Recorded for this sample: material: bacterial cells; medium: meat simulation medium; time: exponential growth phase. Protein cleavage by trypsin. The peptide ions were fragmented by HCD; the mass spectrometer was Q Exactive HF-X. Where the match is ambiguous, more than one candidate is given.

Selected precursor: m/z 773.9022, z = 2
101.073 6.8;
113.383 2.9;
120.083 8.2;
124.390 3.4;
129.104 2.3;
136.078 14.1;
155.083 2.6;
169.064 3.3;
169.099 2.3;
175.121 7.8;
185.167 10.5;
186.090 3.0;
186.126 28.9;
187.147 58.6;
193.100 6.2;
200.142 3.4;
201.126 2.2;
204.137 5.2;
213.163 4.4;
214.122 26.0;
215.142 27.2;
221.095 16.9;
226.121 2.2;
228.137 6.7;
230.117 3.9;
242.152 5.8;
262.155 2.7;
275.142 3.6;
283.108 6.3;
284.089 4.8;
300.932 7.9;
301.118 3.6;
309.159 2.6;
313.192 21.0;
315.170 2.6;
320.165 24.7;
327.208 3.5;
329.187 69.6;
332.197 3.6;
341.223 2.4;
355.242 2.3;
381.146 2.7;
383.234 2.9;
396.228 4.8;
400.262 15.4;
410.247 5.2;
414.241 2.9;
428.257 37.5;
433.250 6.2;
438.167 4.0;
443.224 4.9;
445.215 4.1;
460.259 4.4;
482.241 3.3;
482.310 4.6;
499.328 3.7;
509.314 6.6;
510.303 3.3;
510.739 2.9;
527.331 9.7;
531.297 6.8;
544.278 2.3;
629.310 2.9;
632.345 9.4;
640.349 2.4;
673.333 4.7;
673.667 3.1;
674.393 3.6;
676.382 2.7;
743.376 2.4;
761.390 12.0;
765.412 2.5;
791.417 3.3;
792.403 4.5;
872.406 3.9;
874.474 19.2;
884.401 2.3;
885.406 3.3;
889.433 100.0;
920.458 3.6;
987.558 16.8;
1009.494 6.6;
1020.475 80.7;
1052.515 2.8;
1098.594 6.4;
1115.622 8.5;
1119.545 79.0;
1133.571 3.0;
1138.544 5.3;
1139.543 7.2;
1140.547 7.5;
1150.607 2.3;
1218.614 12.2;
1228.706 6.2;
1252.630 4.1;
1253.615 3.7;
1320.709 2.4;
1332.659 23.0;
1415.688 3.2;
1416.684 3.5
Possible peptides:
1) TINVVMPYFGYSR	almost certain
Formula: C72H107N17O19S
Calculated monoisotopic mass: 1545.7650 Da
Precursor error: +16.1 ppm
Cleavages seen: 9 of 12
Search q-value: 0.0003
Protein's organism: Brochothrix thermosphacta
Observed mass: 1545.790 Da
Fragment annotation: y7 at 889.433, y8 at 1020.475, y9 at 1119.545, b3 at 329.187, a2 at 187.147, b4 at 428.257, int NV-CO at 186.126, b2 at 215.142, int NV at 214.122, y11 at 1332.659, int NVV at 313.192, a4 at 400.262, Y immonium at 136.078, y10 at 1218.614, b5 at 527.331, F immonium at 120.083, y1 at 175.121, int IN at 228.137, b5-H2O at 509.314, b4-H2O at 410.247, y7++ at 445.215, y7-NH3 at 872.406, a5 at 499.328, int INV at 327.208, int IN-CO at 200.142, b5-NH3 at 510.303, y4 at 482.241, y5 at 629.310, y8++ at 510.739, y2 at 262.155
Probable second peptide in the scan: GYVLQLLETAQQGK [z=2] - y2 at 204.137, b2 at 221.095, b3 at 320.165, y3 at 332.197, b4 at 433.250, y4 at 460.259, y5 at 531.297, y6 at 632.345, b6 at 674.393, y7 at 761.390, y8 at 874.474, y9 at 987.558, y10 at 1115.622, y11 at 1228.706